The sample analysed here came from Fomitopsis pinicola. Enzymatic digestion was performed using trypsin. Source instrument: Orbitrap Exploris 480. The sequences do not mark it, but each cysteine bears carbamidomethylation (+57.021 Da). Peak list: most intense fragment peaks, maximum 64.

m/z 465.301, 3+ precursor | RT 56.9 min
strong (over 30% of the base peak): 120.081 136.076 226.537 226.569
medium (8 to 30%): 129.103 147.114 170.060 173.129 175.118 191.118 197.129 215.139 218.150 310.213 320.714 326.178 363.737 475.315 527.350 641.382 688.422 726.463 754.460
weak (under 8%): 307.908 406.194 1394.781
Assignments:
mz,ion
147.11,y1 +K
218.15,y2 +A
641.38,b6
754.46,b7 +L
129.10,y1-H2O
475.32,y9-NH3(2+)
726.46,a7
Likeliest peptide: LGTRVNLIPVIAK
Estimated confidence: 90%
PTMs: none | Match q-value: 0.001 | From protein: Septin-type G domain-containing protein (FOMPIDRAFT_1170470, S8DQJ7) | Location: 166-178 | Observed mass: 1392.881 Da | Stretches of unproven order: L1-N6, I8-I11